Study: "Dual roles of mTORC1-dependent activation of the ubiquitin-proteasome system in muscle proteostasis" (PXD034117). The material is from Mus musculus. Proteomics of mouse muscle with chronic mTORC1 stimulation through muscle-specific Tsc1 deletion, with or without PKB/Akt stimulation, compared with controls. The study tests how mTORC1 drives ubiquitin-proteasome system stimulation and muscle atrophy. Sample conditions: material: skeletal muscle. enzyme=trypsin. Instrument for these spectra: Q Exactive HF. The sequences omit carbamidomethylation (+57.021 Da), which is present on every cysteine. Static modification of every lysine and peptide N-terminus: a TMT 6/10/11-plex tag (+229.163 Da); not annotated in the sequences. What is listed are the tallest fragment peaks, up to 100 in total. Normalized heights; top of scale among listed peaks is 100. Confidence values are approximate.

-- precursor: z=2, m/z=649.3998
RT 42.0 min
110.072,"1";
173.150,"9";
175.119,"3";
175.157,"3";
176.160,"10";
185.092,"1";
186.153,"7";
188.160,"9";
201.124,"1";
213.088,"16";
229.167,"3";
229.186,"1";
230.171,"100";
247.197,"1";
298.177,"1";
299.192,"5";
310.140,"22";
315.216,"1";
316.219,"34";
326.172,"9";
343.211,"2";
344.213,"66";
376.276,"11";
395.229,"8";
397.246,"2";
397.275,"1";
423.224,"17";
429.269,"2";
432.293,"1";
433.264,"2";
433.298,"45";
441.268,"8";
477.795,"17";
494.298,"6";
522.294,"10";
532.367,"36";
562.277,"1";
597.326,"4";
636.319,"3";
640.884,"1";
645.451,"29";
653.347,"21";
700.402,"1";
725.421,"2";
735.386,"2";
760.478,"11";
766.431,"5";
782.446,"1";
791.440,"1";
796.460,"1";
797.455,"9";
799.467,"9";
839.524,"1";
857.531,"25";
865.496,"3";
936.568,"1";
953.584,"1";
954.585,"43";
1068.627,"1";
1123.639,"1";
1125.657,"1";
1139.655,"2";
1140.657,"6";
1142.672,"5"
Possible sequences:
1. NPPDIVGK, firm
Chemical formula: C53[13C]8H102N12[15N]2O16
Explained intensity: 81%
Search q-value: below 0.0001
Measured neutral mass: 1296.785 Da
Ion assignments: 230.171 is whole tag, 344.213 is b1, 433.298 is y2, 954.585 is y7, 532.367 is y3, 316.219 is a1, 645.451 is y4, 857.531 is y6, 310.140 is internal PPD, 653.347 is b4, 477.795 is y7^2+, 423.224 is internal PPDI, 213.088 is internal PD, 760.478 is y5, 376.276 is y1, 522.294 is internal PPDIV, 326.172 is internal PDI, 441.268 is b2, 766.431 is b5, 636.319 is b4-NH3, 865.496 is b6, 429.269 is y6^2+, 936.568 is y7-H2O, 185.092 is internal PD-CO, 640.884 is precursor-NH3^2+, 839.524 is y6-H2O